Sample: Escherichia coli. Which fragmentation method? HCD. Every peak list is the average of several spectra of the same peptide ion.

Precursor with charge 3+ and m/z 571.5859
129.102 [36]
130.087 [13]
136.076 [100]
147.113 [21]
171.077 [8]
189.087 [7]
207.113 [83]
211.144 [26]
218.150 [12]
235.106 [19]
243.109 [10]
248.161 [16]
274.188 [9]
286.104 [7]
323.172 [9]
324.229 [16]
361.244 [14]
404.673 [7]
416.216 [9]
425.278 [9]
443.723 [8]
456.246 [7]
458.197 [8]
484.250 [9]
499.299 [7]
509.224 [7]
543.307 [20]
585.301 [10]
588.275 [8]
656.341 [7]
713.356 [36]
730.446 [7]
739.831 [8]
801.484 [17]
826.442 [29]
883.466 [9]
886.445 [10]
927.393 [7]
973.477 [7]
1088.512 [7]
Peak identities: 147.113 y1, 218.150 y2, 484.250 y4, 585.301 y5, 656.341 y6, 713.356 y7, 826.442 y8, 973.477 y9, 1088.512 y10, 588.275 y11²⁺, 739.831 y14²⁺, 235.106 b2, 129.102 y1-H2O, 130.087 y1-NH3, 207.113 a2, 171.077 int ST-H2O, 189.087 int ST, 136.076 imm. Y
Assignment: AYSTDSN[Deamidated]M[Oxidation]LGATHEAK
Match probability: 0.99
Alternative assignments: none in contention
Modifications: deamidation on N7 and oxidation on M8 | Calculated monoisotopic mass: 1711.7359 Da | Cleavages seen: 11 of 15 | Protein: Argininosuccinate synthase (argG, P0A6E4) | Position in protein: 190-205